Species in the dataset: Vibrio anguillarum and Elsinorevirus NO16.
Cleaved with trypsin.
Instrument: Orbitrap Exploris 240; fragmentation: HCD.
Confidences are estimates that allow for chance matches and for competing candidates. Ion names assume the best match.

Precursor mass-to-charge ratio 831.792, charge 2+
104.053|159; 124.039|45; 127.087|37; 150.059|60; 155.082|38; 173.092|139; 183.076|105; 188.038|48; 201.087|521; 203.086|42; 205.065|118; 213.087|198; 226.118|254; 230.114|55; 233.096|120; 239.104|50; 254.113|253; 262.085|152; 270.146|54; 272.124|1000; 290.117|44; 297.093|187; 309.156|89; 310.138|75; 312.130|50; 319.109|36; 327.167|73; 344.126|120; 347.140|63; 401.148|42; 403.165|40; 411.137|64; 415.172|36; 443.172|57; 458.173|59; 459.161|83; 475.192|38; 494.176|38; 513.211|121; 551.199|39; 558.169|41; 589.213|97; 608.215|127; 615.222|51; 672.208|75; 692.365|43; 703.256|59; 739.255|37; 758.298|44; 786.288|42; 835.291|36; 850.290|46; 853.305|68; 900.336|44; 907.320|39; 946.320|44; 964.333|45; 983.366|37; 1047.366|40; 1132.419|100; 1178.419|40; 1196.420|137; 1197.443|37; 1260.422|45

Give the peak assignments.
272.124: b3 | 201.087: b2 | 254.113: b3-18 | 213.087: int. PD | 297.093: y2 | 104.053: immonium M | 262.085: int. GGM(+15.99) | 173.092: a2 | 1196.420: y13-64 | 608.215: y7-64 | 233.096: y2-64 | 344.126: int. MPD | 205.065: int. GM(+15.99) | 183.076: b2-18 | 589.213: int. PDMGGM | 672.208: y7 | 853.305: y10-64 | 411.137: y4 | 347.140: y4-64 | 150.059: y1 | 458.173: int. PDMGG | 1260.422: y13 | 290.117: y3-64 | 203.086: int. AM | 401.148: int. PDMG | 558.169: y5 | 403.165: b4 | 551.199: y6-64 | 494.176: y5-64 | 739.255: y8-64 | 319.109: int. GGM(+15.99)G

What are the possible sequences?
EAAMPDMGGMGGM(+15.99)GGM(+15.99)M
Match probability: 0.85
Could also be: EAAMPDMGGMGGM(+15.99)GGMM(+15.99) (confidence 0.05)
Same sequence; the site is what is uncertain.

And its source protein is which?
Chaperonin GroEL (groL, A0ABD4KMS5, Vibrio anguillarum), residues 528 to 544.

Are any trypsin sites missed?
Missed sites: 0.

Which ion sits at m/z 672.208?
What appears at m/z 672.208 is y7, namely the last 7 residues (GGMGGMM), charge 1+.

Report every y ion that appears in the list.
y1, y2, y4, y5, y7 and y13.